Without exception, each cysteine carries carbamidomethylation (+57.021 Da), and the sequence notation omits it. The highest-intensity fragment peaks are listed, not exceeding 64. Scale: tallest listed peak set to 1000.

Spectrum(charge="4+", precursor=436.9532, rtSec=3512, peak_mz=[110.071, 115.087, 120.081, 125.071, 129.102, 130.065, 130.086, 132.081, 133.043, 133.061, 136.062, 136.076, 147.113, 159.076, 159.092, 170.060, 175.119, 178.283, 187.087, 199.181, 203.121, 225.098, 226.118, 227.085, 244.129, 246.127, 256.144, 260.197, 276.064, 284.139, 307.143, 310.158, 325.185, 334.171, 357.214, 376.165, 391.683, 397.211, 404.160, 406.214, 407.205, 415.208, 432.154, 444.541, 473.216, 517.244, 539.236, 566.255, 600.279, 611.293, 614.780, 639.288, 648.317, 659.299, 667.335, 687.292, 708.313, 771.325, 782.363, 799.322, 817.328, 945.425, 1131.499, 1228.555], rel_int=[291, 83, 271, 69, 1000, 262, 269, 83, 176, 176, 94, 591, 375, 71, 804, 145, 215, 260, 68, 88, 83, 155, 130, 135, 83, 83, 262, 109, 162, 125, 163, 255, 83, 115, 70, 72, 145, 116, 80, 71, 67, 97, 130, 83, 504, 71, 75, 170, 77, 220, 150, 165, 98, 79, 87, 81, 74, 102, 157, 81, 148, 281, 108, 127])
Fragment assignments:
147.113 → y1
307.143 → y2
667.335 → y5
334.171 → y5 2+
782.363 → y6
391.683 → y6 2+
945.425 → y7
473.216 → y7 2+
1131.499 → y8
566.255 → y8 2+
1228.555 → y9
614.780 → y9 2+
357.214 → b3
517.244 → b4
129.102 → y1-H2O
130.086 → y1-NH3
244.129 → int KD
256.144 → int PW-CO
276.064 → int DC
284.139 → int PW
404.160 → int KDC
120.081 → immonium F
133.043 → immonium C(cam)
136.076 → immonium Y
159.092 → immonium W
Best hit: IKDCPWYDRGFCK (confidence 0.99)
Modified residues: only the fixed ones; Precursor error: -1.4 ppm; Matched intensity: 57%; Cleavages seen: 8 of 12; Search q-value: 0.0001

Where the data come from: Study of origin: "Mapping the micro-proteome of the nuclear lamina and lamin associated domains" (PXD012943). Origin (species): Mus musculus. Nuclei isolated, lysed in urea, trypsin digested, biotinylated peptides enriched with anti-biotin antibody (BioSITe), C18 desalted; nanoLC-MS/MS on Orbitrap Fusion Lumos, 95 min gradient, HCD. The protease here was trypsin. The spectra were recorded with HCD fragmentation.